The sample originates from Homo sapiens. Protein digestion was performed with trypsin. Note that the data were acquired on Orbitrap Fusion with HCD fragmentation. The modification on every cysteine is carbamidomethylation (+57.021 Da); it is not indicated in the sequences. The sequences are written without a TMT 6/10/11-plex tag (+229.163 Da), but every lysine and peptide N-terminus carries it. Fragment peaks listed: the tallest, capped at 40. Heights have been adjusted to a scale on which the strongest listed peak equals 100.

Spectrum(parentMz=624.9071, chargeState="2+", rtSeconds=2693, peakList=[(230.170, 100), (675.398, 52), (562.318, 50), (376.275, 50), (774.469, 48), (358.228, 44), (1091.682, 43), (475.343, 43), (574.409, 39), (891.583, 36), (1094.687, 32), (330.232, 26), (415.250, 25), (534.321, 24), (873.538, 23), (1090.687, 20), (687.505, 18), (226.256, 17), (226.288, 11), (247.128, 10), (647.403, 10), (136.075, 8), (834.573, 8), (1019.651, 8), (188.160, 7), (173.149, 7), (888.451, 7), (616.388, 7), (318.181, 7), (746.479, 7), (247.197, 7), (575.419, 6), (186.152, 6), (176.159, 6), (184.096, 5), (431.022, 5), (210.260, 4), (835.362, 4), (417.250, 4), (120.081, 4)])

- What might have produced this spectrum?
  QGFIVVK
How sure: near certain, 99%
Close rivals: none

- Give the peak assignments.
  120.08 F immonium, 230.17 intact tag, 318.18 int(GFI), 330.23 a(1), 358.23 b(1), 376.28 y(1), 415.25 b(2), 417.25 int(GFIV), 475.34 y(2), 534.32 a(3), 562.32 b(3), 574.41 y(3), 616.39 p-NH3 2+, 647.40 a(4), 675.40 b(4), 746.48 a(5), 774.47 b(5), 873.54 b(6), 891.58 y(6)

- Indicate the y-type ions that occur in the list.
  y1, y2, y3 and y6.

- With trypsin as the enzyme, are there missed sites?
  None present.